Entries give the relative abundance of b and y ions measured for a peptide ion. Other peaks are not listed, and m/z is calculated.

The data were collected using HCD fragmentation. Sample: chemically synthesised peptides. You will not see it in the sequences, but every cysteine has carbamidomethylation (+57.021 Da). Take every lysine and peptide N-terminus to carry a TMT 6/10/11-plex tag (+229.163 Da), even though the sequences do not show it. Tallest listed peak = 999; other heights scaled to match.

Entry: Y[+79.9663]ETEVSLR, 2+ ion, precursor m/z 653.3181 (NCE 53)
175.119/999 "y1"
288.203/160 "y2"
375.235/120 "y3"
473.200/360 "b1"
474.303/160 "y4"
602.242/300 "b2"
603.346/40 "y5"
703.290/180 "b3"
704.394/40 "y6"
832.333/200 "b4"
931.401/20 "b5"

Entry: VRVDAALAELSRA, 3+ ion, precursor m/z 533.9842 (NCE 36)
243.174/50 "b2^2"
329.239/10 "b1"
333.188/40 "y3"
350.221/999 "b4^2"
385.740/70 "b5^2"
421.258/120 "b6^2"
446.272/130 "y4"
477.800/130 "b7^2"
513.319/160 "b8^2"
575.315/150 "y5"
577.840/340 "b9^2"
634.382/70 "b10^2"
646.352/210 "y6"
677.898/40 "b11^2"
759.436/90 "y7"
830.473/100 "y8"
841.509/30 "b6"
901.510/240 "y9"
1154.673/30 "b9"

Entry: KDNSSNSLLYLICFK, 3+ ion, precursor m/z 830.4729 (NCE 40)
342.191/20 "y3^2"
351.731/180 "b2^2"
376.276/340 "y1"
408.753/30 "b3^2"
452.269/50 "b4^2"
495.785/90 "b5^2"
523.344/260 "y2"
552.806/440 "b6^2"
596.322/999 "b7^2"
652.864/589 "b8^2"
683.375/519 "y3"
702.455/50 "b2"
709.406/400 "b9^2"
790.938/70 "b10^2"
796.459/340 "y4"
816.498/20 "b3"
847.480/10 "b11^2"
903.530/20 "b4"
909.543/160 "y5"
990.562/30 "b5"
1072.606/140 "y6"
1104.605/70 "b6"
1185.690/50 "y7"
1191.637/90 "b7"
1304.721/60 "b8"
1417.805/40 "b9"
1580.868/20 "b10"

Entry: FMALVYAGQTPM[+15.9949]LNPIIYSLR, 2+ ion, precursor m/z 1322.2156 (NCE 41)
175.119/120 "y1"
288.203/30 "y2"
375.235/40 "y3"
377.239/430 "b1"
508.279/629 "b2"
538.298/70 "y4"
579.316/999 "b3"
651.382/60 "y5"
692.400/899 "b4"
764.466/20 "y6"
791.469/509 "b5"
861.519/190 "y7"
954.532/210 "b6"
975.562/80 "y8"
1025.569/120 "b7"
1082.591/80 "b8"
1088.646/70 "y9"
1210.649/50 "b9"
1311.697/30 "b10"

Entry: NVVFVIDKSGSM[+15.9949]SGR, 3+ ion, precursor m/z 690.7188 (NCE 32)
175.119/166 "y1"
344.213/333 "b1"
443.282/333 "b2"
527.779/999 "y8^2"
542.350/333 "b3"
687.431/333 "b8^2"
689.418/333 "b4"
788.487/166 "b5"
1016.598/333 "b7"

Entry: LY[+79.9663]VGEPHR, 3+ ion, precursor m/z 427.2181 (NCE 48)
156.593/30 "y2^2"
175.119/679 "y1"
205.119/60 "y3^2"
312.178/320 "y2"
343.254/999 "b1"
409.231/370 "y3"
586.284/559 "b2"
595.295/50 "y5"
685.352/60 "b3"
742.374/40 "b4"

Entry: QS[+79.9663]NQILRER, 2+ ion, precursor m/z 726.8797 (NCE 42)
175.119/999 "y1"
304.162/250 "y2"
358.229/909 "b1"
460.263/50 "y3"
464.770/30 "y7^2"
573.347/70 "y4"
767.329/50 "b4"
814.489/40 "y6"
928.532/60 "y7"

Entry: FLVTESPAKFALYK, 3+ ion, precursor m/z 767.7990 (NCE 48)
376.276/310 "y1"
377.239/999 "b1"
490.323/609 "b2"
539.339/220 "y2"
589.391/260 "b3"
614.397/20 "y6^2"
652.423/90 "y3"
690.439/120 "b4"
698.442/20 "y8^2"
723.460/90 "y4"
789.968/10 "b10^2"
819.481/90 "b5"
825.487/10 "b11^2"
870.529/60 "y5"
906.513/80 "b6"

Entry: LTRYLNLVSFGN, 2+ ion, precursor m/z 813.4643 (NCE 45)
133.061/380 "y1"
190.082/330 "y2"
337.151/50 "y3"
343.254/310 "b1"
444.302/140 "b2"
495.800/999 "b6^2"
552.342/240 "b7^2"
600.403/80 "b3"
601.877/70 "b8^2"
645.393/20 "b9^2"
747.438/120 "b11^2"
763.466/30 "b4"
876.550/40 "b5"
990.593/240 "b6"
1103.677/60 "b7"
1202.746/10 "b8"

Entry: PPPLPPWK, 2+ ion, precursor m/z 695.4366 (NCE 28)
327.223/170 "b1"
376.276/250 "y1"
378.734/50 "y4^2"
424.276/70 "b2"
532.329/120 "y7^2"
562.355/30 "y2"
634.413/799 "b4"
659.408/130 "y3"
731.465/20 "b5"
756.461/999 "y4"
869.545/30 "y5"
966.597/130 "y6"
1014.597/40 "b7"
1063.650/480 "y7"